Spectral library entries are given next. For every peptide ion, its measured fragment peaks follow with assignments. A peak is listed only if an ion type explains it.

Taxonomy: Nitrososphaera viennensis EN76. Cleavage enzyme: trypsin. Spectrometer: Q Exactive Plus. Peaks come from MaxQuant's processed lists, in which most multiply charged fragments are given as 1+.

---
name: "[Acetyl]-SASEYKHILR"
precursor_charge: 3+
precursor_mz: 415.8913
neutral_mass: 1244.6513
peaks:
  102.055: 56  # a1
  130.050: 55  # b1
  136.075: 10  # imm. Y
  175.119: 54  # y1
  183.076: 21  # b2-H2O
  269.677: 12  # y4(2+)
  288.201: 18  # y2
  333.727: 18  # y5(2+)
  401.287: 11  # y3
  470.772: 14  # y7-H2O(2+)
  523.294: 31  # y8(2+)
  538.344: 100  # y4
  558.815: 25  # y9(2+)
  829.497: 13  # y6
Confidence: very high, 99%

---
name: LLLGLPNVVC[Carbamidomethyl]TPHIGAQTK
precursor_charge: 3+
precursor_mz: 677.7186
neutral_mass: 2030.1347
peaks:
  143.118: 4  # internal LG-CO
  147.113: 1  # y1
  171.113: 7  # internal LG
  184.108: 4  # internal PN-CO
  186.124: 5  # internal NV-CO
  199.180: 75  # a2
  212.103: 76  # internal PN
  214.119: 5  # internal NV
  227.175: 68  # b2
  248.160: 4  # y2
  284.197: 64  # internal LLG
  311.171: 74  # internal PNV
  340.259: 1  # b3
  369.287: 25  # a4
  376.219: 1  # y3
  397.281: 41  # b4
  410.240: 20  # internal PNVV
  426.240: 2  # y8(2+)
  447.257: 1  # y4
  482.369: 16  # a5
  504.278: 27  # y5
  510.366: 4  # b5
  570.269: 4  # internal PNVVC[Carbamidomethyl]
  604.321: 2  # internal PHIGAQ
  606.314: 5  # y11(2+)
  617.359: 10  # y6
  655.846: 3  # y12(2+)
  671.318: 5  # internal PNVVC[Carbamidomethyl]T
  754.419: 6  # y7
  817.939: 2  # y15(2+)
  851.474: 55  # y8
  902.986: 2  # y17(2+)
  952.523: 20  # y9
  1094.536: 1  # y10-H2O
  1095.523: 2  # y10-NH3
  1112.552: 64  # y10
  1194.603: 1  # y11-NH3
  1211.620: 55  # y11
  1310.692: 16  # y12
  1424.734: 13  # y13
  1504.759: 8  # y14-NH3
  1521.785: 100  # y14
Confidence: very high, 99%